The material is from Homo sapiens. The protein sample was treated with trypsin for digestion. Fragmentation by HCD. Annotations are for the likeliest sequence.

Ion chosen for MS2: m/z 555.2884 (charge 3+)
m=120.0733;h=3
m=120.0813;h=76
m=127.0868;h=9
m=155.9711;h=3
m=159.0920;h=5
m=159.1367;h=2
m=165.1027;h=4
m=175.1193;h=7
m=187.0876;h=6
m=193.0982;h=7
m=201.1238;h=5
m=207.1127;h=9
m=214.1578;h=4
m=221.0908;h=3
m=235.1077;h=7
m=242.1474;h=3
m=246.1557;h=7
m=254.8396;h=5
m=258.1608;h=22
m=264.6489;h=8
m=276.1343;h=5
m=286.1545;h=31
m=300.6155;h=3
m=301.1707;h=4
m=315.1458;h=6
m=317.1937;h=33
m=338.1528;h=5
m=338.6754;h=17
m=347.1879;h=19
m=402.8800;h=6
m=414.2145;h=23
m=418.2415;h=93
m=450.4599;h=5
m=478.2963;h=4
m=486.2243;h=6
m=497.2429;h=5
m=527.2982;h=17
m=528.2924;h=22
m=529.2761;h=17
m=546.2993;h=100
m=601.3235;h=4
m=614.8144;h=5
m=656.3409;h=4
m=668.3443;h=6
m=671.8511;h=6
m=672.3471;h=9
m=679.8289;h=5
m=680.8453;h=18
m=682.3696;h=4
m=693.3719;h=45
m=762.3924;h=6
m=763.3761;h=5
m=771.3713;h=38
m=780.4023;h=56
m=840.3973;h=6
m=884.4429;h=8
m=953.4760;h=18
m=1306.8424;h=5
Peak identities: 175.1193 -> y1 +R; 246.1557 -> y2 +A; 317.1937 -> y3 +A; 418.2415 -> y4 +T; 546.2993 -> y5 +Q; 693.3719 -> y6 +F; 347.1879 -> y6^2; 780.4023 -> y7 +S; 286.1545 -> b2 +VW; 414.2145 -> b3 +Q; 527.2982 -> b4 +L; 656.3409 -> b5 +Q(deam); 771.3713 -> b6 +D; 528.2924 -> y5-H2O; 529.2761 -> y5-NH3; 264.6489 -> y5-H2O^2; 338.6754 -> y6-NH3^2; 762.3924 -> y7-H2O; 763.3761 -> y7-NH3; 680.8453 -> y12-H2O^2; 953.4760 -> b8-H2O; 258.1608 -> a2; 201.1238 -> internal-LS; 207.1127 -> internal-SF-CO; 235.1077 -> internal-SF; 276.1343 -> internal-FQ; 315.1458 -> internal-WQ; 120.0813 -> F immonium; 159.0920 -> W immonium
Proposed peptide: VWQLQ(deam)DLSFQTAAR
Probability: 99%
Next best: -
Error: +4.1 ppm
Protein's organism: Homo sapiens
Neutral mass: 1662.843 Da